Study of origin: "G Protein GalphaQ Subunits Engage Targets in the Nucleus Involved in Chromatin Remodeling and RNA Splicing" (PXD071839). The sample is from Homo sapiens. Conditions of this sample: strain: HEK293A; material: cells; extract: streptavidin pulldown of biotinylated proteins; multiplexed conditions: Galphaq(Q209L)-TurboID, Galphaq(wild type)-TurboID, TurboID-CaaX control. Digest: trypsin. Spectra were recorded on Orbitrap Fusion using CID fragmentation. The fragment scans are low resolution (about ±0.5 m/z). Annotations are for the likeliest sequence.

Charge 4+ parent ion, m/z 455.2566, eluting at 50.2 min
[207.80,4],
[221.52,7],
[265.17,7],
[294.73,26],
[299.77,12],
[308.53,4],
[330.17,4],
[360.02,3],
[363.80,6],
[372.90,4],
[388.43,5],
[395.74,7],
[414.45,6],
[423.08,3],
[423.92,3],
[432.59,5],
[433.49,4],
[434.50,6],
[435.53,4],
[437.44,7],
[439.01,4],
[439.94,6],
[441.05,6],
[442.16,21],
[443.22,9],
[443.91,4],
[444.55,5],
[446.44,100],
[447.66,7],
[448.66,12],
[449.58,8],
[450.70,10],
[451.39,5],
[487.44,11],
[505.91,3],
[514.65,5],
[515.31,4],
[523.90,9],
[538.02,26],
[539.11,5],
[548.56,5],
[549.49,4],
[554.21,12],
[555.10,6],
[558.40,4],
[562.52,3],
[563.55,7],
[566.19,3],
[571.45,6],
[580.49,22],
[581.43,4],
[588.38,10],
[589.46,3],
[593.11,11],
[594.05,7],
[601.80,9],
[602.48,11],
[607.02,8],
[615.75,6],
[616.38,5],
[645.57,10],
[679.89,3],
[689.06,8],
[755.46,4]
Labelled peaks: 451.39 y1, 588.38 y2, 294.73 y2²⁺, 487.44 y6²⁺, 538.02 y7²⁺, 601.80 y8²⁺, 645.57 y9²⁺, 442.16 b1, 616.38 b3, 523.90 b7²⁺, 580.49 b8²⁺, 607.02 b9-H2O²⁺, 589.46 y2 isotope
Leading candidate: [TMTpro]-HSSQTSNLAHK[TMTpro]
Confidence: confident
Mods: a TMTpro tag on the N-terminus and a TMTpro tag on K11
Calculated mass: 1817.0041 Da
Precursor mass error: -3.7 ppm
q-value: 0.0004
Measured neutral mass: 1816.997 Da
Stretches of unproven order: S6-N7